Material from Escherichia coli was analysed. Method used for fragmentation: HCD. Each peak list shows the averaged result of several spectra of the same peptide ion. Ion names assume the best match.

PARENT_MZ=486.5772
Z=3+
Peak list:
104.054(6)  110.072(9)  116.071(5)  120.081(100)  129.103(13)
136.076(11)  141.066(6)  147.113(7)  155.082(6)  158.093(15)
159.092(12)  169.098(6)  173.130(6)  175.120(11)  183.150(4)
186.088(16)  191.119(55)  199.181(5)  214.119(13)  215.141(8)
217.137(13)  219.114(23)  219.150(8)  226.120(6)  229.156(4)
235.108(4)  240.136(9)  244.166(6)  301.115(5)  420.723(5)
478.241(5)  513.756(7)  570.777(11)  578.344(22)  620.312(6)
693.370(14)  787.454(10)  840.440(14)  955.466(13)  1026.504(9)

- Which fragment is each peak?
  {"147.113": "y1 +K", "578.344": "y5", "693.370": "y6 +D", "840.440": "y7 +F", "420.723": "y7++", "955.466": "y8 +D", "478.241": "y8++", "1026.504": "y9 +A", "513.756": "y9++", "570.777": "y10++ +N", "620.312": "y11++ +V", "219.114": "b2 +AF", "129.103": "y1-H2O", "191.119": "a2", "158.093": "NA-CO internal", "186.088": "NA internal", "214.119": "VN internal", "301.115": "NAD internal", "120.081": "imm(F)"}

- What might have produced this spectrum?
  AFVNADFDGFARK (almost certain)

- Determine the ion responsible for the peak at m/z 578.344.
  The identity of the m/z 578.344 peak is y5: the last 5 residues (GFARK), charge 1+.

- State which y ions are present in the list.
  y1, y5, y6, y7, y8, y9, y10 and y11.

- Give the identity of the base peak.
  The ion at m/z 120.081 is imm(F), corresponding to the immonium ion of phenylalanine.

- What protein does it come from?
  2,3-bisphosphoglycerate-independent phosphoglycerate mutase (gpmI, P37689), residues 273 to 285.